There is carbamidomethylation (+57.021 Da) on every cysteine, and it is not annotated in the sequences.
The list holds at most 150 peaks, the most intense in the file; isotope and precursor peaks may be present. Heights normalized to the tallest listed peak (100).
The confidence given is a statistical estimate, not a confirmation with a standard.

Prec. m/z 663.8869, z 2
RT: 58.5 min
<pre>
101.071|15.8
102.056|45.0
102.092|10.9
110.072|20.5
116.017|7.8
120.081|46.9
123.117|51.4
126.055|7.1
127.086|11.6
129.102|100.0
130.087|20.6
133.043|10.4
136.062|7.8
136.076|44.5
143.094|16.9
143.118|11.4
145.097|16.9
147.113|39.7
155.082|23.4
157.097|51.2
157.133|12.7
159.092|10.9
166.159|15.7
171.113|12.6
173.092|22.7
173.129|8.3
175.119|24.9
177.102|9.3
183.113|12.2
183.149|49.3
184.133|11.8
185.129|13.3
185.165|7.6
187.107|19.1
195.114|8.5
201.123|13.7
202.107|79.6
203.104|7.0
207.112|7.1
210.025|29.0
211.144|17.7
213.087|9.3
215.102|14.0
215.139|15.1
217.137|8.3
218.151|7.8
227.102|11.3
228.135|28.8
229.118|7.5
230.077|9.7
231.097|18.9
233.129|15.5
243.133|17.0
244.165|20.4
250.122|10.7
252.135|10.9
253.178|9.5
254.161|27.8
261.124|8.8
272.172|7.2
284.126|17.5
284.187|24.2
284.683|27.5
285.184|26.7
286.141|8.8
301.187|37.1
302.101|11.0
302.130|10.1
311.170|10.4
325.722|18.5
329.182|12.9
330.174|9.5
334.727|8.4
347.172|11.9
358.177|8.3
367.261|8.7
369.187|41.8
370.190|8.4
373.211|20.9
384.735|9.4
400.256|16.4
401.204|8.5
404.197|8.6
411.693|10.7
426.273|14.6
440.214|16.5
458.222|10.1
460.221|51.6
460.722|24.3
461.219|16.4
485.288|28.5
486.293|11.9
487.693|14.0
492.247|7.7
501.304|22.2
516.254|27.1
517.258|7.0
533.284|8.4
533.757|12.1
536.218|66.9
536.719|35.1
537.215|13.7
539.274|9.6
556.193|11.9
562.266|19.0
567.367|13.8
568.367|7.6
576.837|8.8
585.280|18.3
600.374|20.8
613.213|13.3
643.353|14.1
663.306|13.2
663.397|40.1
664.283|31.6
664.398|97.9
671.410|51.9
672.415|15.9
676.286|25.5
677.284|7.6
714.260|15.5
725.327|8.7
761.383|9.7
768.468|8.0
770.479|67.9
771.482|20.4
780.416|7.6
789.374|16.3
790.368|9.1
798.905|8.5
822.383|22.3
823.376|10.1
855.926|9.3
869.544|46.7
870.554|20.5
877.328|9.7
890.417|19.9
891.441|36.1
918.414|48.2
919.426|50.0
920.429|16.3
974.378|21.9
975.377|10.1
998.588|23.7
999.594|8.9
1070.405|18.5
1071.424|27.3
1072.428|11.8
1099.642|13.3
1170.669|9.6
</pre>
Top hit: no confident match

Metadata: Digested with trypsin. Instrument: Q Exactive HF-X (fragmentation by HCD).